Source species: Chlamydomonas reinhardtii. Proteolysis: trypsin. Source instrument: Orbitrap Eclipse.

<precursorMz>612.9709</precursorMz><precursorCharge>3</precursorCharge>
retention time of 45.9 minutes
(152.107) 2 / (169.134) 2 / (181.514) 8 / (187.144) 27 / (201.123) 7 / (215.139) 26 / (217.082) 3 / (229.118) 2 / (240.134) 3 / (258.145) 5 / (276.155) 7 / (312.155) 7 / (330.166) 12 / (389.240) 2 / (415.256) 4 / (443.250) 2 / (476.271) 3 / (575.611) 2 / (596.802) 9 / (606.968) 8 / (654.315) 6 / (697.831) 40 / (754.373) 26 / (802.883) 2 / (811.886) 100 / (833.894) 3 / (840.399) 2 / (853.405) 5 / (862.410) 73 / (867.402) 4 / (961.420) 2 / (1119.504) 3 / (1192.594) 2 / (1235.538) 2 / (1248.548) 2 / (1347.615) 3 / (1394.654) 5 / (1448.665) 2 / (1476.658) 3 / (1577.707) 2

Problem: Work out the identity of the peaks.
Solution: {"y2 +EK": 276.155, "y3 +I": 389.240, "y4 +S": 476.271, "y10": 1192.594, "y10^2": 596.802, "y11^2 +D": 654.315, "y12 +S": 1394.654, "y12^2": 697.831, "y13^2 +I": 754.373, "y14^2 +D": 811.886, "y15^2 +T": 862.410, "b2 +IT": 215.139, "b3 +D": 330.166, "b4 +I": 443.250, "b13": 1448.665, "y2-H2O": 258.145, "y14-H2O^2": 802.883, "y15-H2O^2": 853.405, "b3-H2O": 312.155, "a2": 187.144, "a4": 415.256, "precursor-H2O^3": 606.968, "int. IS": 201.123, "int. TD": 217.082, "int. DI": 229.118}

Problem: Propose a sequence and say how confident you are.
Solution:
#1 ITDISDSASREWSIEK [confident]

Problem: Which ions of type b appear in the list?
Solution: b2, b3, b4 and b13.